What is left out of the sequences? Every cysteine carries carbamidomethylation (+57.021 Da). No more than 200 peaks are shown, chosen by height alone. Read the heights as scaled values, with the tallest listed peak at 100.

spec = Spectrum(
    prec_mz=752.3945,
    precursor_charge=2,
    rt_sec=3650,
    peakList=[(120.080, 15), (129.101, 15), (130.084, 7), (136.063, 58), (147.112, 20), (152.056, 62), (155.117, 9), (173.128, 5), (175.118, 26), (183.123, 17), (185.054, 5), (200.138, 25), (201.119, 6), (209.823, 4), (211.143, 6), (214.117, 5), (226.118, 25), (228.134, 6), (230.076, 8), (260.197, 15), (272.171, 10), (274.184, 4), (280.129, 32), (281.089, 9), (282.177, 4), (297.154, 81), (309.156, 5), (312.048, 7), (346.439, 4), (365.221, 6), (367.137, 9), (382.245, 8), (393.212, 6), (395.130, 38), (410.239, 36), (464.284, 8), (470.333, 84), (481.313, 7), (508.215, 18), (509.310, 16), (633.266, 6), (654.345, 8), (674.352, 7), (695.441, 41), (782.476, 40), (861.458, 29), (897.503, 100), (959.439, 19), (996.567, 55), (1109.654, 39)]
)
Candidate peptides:
1. S(+79.97)LNLVDSPQPLLK: confident
Precursor error: -0.1 ppm; Backbone bonds with an ion: 9 of 12; Protein's organism: Mus musculus; Order not shown by the fragments: S1-L2, P8-Q9, P10-L11
Labelled peaks: 897.503 y8 | 470.333 y4 | 297.154 b3-98 | 996.567 y9 | 695.441 y6 | 782.476 y7 | 1109.654 y10 | 395.130 b3 | 410.239 b4-98 | 200.138 internal LN-28 | 226.118 internal PQ | 147.112 y1 | 508.215 b4 | 509.310 b5-98 | 129.101 y1-18 | 260.197 y2 | 367.137 a3 | 281.089 b2 | 130.084 y1-17 | 211.143 internal PL | 228.134 internal LN

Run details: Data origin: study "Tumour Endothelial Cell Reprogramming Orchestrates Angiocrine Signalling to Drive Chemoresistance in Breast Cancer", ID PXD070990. Species: Mus musculus. The study asks how doxorubicin-induced reprogramming of tumour endothelial cells alters angiocrine signalling and promotes chemoresistance in the MMTV-PyMT mouse breast cancer model. For phosphoproteomics, MMTV-PyMT tumour-derived cancer cells were primed with conditioned media from tumour endothelial cells treated with vehicle or doxorubicin, then treated with vehicle (PBS) or doxorubicin for 45 minutes or 2 days. Enzyme: trypsin. For these measurements the instrument was Q Exactive.